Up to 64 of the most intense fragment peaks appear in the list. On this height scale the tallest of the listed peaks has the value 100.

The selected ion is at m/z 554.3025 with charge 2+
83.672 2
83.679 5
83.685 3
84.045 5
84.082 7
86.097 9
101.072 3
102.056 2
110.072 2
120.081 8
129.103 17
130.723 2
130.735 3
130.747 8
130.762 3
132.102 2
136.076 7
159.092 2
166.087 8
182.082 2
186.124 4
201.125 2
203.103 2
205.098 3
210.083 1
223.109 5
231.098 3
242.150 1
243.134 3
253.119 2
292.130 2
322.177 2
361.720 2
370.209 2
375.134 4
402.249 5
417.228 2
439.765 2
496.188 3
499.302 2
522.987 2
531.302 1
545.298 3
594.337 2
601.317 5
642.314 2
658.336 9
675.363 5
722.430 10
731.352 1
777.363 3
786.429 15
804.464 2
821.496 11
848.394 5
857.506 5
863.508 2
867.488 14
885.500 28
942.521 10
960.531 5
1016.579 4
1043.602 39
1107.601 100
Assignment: M[+15.9949]RLPSGKVGF, probability 0.99
PTMs: oxidation on M1
Chemical formula: C49H82N14O13S
Calculated monoisotopic mass: 1106.5907 Da
Mass error: -0.2 ppm
Share of listed intensity explained: 60%
Cleavages seen: 7 of 9
Taxon: Homo sapiens
Precursor neutral mass: 1106.590 Da
Interpreted peaks: precursor 1107.601; b(8) 885.500; b(7) 786.429; b(8)-H2O 867.488; b(8)-CH4SO 821.496; b(9) 942.521; b(7)-CH4SO 722.430; b(6) 658.336; imm L/I 86.097; y(1) 166.087; imm F 120.081; imm K-NH3 84.082; b(5) 601.317; y(2) 223.109; a(8) 857.506; y(2)-H2O 205.098; precursor-H2O(2+) 545.298; y(3) 322.177; b(6)-CH4SO 594.337; b(3) 417.228; internal-PSGK 370.209; y(8) 804.464

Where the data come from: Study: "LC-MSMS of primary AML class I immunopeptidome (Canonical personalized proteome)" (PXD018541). This one is from Homo sapiens. Experimental condition: material: xenograft tumor from NSG mouse; clinical group: acute myeloid leukemia; extract: MHC class I peptides. No protease was added before measurement. Spectra were acquired on Q Exactive HF.